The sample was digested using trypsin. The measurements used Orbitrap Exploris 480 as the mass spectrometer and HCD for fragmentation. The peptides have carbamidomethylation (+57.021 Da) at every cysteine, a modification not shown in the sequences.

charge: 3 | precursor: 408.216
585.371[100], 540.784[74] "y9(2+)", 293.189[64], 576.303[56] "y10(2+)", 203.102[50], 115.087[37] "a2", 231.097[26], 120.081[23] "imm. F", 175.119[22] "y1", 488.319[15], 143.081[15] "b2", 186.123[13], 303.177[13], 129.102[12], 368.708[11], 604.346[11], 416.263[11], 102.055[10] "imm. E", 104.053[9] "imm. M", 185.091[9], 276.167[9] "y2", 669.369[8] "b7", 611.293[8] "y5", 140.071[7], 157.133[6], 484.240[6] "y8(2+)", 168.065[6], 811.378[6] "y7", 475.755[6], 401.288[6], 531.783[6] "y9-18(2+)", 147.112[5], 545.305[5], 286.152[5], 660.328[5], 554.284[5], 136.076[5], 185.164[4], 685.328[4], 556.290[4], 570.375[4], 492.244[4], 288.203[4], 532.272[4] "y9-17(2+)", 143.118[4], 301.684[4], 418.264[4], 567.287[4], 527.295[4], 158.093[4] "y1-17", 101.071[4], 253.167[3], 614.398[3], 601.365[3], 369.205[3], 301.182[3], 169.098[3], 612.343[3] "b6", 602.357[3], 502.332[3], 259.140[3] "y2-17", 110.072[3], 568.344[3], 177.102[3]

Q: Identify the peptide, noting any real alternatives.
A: AALRAEGFMTR
Probability: 99%

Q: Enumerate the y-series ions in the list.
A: y1, y2, y5, y7, y8, y9 and y10.

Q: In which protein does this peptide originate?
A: Small ribosomal subunit protein uS9 (rpsI, Q8A0Z5, Bacteroides thetaiotaomicron), residues 94 to 104; it is shared, with other genes numbering 2.

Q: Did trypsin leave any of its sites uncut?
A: The enzyme failed to cut after R4, giving a count of 1.

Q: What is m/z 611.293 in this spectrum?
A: For m/z 611.293, the assignment is y5: the last 5 residues (GFMTR), charge 1+.